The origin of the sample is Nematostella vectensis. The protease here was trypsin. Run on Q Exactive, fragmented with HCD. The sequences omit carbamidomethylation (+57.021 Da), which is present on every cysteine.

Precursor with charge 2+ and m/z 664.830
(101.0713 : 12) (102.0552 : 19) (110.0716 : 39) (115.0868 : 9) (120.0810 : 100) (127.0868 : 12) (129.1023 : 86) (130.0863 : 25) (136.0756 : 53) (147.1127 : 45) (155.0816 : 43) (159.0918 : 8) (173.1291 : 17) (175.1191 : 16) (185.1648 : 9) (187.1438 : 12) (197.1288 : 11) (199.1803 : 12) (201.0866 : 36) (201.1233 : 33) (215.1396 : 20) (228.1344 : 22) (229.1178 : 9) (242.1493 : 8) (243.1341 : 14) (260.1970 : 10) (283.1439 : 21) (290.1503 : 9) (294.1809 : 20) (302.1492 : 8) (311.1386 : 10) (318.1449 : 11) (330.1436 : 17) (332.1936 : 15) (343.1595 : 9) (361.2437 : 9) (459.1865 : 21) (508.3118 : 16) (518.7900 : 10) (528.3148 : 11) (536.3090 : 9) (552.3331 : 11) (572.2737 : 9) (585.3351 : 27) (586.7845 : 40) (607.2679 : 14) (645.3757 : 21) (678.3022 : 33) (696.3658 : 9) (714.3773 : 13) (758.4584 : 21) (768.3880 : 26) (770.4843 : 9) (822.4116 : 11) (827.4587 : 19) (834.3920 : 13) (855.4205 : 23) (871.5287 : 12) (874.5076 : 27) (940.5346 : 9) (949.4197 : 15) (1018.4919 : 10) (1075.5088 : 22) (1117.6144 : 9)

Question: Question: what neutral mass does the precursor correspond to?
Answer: 1327.645 Da [(m/z − 1.00728) × 2].

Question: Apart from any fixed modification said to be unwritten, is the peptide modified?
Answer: Yes. To be listed: carbamylation on the N-terminus.

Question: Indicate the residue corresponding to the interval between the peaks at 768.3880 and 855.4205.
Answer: Between the peaks lies a gap of 87.0325, matching serine (S), for which the residue mass is 87.0320.

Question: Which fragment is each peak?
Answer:
- 147.1127: y1
- 294.1809: y2
- 768.3880: y6
- 855.4205: y7
- 1018.4919: y8
- 1075.5088: y9
- 586.7845: y10 2+
- 130.0863: y1-NH3
- 129.1023: a1
- 318.1449: int(PGY)
- 102.0552: immonium E
- 120.0810: immonium F
- 136.0756: immonium Y

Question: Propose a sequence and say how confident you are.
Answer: [Carbamyl]-LPGYSPETFFK - very likely, 90%

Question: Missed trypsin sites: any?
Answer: The peptide contains none.

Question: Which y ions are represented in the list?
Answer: y1, y2, y6, y7, y8, y9 and y10.

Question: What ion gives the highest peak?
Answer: m/z: 120.0810 | Ion: immonium F | Description: the immonium ion of phenylalanine

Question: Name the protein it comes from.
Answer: Vitellogenin (NEMVEDRAFT_v1g205229, A7S177), residues 1173 to 1183.